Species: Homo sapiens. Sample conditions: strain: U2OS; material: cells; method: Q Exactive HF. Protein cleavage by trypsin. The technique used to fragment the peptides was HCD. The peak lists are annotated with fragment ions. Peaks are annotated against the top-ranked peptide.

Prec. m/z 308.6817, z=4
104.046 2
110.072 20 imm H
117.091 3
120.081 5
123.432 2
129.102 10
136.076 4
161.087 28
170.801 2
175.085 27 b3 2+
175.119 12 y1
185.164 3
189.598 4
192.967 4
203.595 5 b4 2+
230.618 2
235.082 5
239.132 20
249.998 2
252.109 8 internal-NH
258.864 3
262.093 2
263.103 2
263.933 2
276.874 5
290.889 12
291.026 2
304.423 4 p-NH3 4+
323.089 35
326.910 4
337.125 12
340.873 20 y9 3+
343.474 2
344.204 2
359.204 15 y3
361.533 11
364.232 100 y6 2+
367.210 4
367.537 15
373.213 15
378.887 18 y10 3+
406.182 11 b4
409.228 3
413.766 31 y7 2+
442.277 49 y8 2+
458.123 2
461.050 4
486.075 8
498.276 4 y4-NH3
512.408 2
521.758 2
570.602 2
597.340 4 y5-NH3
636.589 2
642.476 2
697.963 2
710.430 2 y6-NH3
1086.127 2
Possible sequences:
#1 PNHGVLVRPSR: confident, 99%
PTMs: none
Chemical formula: C53H90N20O14
Explained intensity: 56%
Bond coverage: 7 of 10
Stretches of unproven order: L6-R8, P9-S10